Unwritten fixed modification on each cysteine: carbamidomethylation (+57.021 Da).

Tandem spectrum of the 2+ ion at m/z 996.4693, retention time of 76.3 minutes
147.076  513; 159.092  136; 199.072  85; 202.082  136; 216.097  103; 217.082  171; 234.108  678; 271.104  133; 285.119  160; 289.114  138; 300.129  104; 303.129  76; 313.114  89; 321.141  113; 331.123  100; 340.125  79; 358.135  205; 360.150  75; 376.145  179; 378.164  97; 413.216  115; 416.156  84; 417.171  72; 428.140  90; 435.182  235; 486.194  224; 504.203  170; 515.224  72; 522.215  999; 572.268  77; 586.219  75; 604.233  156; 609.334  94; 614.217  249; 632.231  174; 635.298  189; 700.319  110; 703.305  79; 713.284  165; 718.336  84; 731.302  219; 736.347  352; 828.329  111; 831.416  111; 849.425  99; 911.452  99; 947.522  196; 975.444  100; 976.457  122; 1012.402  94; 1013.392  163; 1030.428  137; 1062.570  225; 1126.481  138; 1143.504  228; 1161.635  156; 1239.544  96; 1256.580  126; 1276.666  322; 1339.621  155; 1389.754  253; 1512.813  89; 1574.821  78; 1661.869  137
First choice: SEDGGWVNGQIITISGGSSQ - 99%
PTMs: none | Precursor error: +0.4 ppm | Share of listed intensity explained: 66% | Bonds covered: 13 of 19 | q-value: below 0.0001
Assigned peaks:
147.076  513 (y1); 159.092  136 (immonium W); 199.072  85 (b2-H2O); 202.082  136 (internal SGG); 216.097  103 (y2-H2O); 217.082  171 (b2); 234.108  678 (y2); 271.104  133 (?); 285.119  160 (?); 289.114  138 (internal SGGS); 300.129  104 (internal NGQ); 303.129  76 (y3-H2O); 313.114  89 (?); 321.141  113 (y3); 331.123  100 (?); 340.125  79 (?); 358.135  205 (?); 360.150  75 (y4-H2O); 376.145  179 (?); 378.164  97 (y4); 413.216  115 (internal NGQI); 416.156  84 (internal DGGW); 417.171  72 (y5-H2O); 428.140  90 (b5-H2O); 435.182  235 (y5); 486.194  224 (?); 504.203  170 (y6-H2O); 515.224  72 (?); 522.215  999 (y6); 572.268  77 (?); 586.219  75 (?); 604.233  156 (a6); 609.334  94 (?); 614.217  249 (b6-H2O); 632.231  174 (b6); 635.298  189 (y7); 700.319  110 (?); 703.305  79 (a7); 713.284  165 (b7-H2O); 718.336  84 (y8-H2O); 731.302  219 (b7); 736.347  352 (y8); 828.329  111 (?); 831.416  111 (y9-H2O); 849.425  99 (y9); 911.452  99 (?); 947.522  196 (?); 975.444  100 (?); 976.457  122 (?); 1012.402  94 (b10-H2O); 1013.392  163 (b10-NH3); 1030.428  137 (b10); 1062.570  225 (?); 1126.481  138 (b11-NH3); 1143.504  228 (b11); 1161.635  156 (?); 1239.544  96 (?); 1256.580  126 (b12); 1276.666  322 (?); 1339.621  155 (b13-H2O); 1389.754  253 (?); 1512.813  89 (?); 1574.821  78 (?); 1661.869  137 (?)

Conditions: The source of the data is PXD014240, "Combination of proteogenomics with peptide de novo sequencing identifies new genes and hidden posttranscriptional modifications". The sample originates from Sordaria macrospora. Proteins were proteolysed with trypsin.